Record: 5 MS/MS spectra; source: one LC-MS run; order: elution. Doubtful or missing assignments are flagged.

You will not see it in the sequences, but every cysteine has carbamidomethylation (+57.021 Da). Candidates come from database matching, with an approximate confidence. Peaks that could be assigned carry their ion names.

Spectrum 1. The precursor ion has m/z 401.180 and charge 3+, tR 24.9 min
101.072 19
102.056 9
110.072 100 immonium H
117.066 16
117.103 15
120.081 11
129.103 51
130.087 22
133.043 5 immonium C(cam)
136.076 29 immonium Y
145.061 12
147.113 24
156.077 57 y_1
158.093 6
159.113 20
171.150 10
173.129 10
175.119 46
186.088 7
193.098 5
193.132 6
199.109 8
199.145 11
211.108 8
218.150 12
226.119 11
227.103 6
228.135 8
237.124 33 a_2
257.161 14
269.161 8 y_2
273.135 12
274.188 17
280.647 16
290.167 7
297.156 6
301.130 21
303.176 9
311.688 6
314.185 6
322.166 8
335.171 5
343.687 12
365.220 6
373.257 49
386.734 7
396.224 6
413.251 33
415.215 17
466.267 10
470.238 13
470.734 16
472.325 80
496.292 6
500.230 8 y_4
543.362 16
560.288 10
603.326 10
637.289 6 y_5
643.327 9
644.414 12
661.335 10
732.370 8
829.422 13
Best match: TYHYHCALH
P(correct): 60%
Lower-ranked matches: other [40%]

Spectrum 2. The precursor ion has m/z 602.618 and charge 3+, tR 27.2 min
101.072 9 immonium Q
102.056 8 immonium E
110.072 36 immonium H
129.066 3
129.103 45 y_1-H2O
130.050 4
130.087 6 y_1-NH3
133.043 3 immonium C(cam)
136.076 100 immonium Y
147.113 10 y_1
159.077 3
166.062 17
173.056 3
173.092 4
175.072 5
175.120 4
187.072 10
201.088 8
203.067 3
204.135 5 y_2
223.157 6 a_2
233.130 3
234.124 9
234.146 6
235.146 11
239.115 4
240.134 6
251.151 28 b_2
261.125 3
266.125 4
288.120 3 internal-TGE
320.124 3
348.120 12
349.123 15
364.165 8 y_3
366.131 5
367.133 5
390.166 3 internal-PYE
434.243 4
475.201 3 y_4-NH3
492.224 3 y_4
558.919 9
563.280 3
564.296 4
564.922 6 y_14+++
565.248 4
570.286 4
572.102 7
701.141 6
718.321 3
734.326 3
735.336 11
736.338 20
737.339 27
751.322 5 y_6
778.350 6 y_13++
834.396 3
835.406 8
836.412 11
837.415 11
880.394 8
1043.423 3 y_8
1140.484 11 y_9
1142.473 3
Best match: IHTGEKPYECVQCGK
P(correct): 99%
Protein match: Zinc finger protein 24 (ZNF24, P17028) | Position in protein: 328-342 | Organism: Homo sapiens

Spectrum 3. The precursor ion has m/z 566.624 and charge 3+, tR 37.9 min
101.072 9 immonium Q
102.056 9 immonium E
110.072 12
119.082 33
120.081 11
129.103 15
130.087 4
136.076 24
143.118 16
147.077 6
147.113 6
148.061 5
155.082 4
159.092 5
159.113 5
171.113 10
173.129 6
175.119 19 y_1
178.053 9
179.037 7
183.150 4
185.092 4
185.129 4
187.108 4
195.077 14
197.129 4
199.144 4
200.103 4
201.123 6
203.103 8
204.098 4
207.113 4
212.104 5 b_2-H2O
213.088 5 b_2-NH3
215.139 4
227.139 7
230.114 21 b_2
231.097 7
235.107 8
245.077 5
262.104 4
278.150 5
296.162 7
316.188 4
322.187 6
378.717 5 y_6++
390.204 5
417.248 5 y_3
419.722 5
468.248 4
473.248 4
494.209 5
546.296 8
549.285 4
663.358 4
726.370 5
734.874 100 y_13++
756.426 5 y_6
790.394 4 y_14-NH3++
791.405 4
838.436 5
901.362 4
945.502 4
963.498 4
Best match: TQPGREEGSPLELER
P(correct): 85%
Lower-ranked matches: other [15%]
Protein match: Amino acid transporter heavy chain SLC3A2 (SLC3A2, P08195) | Position in protein: 599-613 | Organism: Homo sapiens

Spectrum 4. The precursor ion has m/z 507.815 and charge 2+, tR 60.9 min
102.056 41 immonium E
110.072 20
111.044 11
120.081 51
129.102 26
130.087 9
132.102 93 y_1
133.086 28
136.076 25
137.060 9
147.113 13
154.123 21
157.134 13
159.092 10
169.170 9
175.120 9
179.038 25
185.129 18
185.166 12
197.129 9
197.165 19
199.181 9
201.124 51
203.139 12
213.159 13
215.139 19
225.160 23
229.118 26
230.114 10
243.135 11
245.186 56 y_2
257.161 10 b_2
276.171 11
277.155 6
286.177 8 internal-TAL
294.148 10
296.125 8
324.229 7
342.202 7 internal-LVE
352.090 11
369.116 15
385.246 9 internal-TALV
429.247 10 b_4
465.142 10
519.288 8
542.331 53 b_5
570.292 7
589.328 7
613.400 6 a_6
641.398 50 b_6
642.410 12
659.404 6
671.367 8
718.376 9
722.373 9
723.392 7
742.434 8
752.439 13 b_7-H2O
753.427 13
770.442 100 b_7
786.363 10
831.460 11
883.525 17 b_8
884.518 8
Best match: KQTALVELL
P(correct): 99%
Protein match: Albumin (ALB, P02769) | Position in protein: 548-556 | Organism: Bos taurus

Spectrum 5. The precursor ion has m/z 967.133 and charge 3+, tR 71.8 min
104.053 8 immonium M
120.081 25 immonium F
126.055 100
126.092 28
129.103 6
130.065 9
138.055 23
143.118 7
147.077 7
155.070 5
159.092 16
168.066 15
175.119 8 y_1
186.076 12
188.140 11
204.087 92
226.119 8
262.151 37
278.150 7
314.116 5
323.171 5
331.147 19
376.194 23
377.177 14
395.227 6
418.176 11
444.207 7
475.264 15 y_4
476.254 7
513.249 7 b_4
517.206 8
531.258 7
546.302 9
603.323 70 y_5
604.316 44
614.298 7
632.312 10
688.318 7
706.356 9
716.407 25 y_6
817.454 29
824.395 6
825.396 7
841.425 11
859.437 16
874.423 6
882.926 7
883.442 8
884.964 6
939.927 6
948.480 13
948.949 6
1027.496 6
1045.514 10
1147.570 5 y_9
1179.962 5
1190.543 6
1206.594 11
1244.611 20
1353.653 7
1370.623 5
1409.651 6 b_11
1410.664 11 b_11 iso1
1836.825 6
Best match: DHLFFVM(ox)EFLNGGDLMYHIQDKGR at M+1
P(correct): 45%
Lower-ranked matches: DHLFFVM(ox)EFLN(deam)GGDLMYHIQDKGR [25%]; other [30%]
The extra dalton could be deamidation or an isotope peak.

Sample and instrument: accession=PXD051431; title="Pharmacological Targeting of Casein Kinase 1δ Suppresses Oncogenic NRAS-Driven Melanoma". The origin of the sample is Homo sapiens. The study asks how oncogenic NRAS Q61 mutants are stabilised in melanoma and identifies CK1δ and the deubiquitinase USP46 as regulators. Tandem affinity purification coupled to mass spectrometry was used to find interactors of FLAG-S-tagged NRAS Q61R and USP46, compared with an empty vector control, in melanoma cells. Digestion of the proteins employed trypsin. Instrument used: Q Exactive. Fragmentation used: HCD.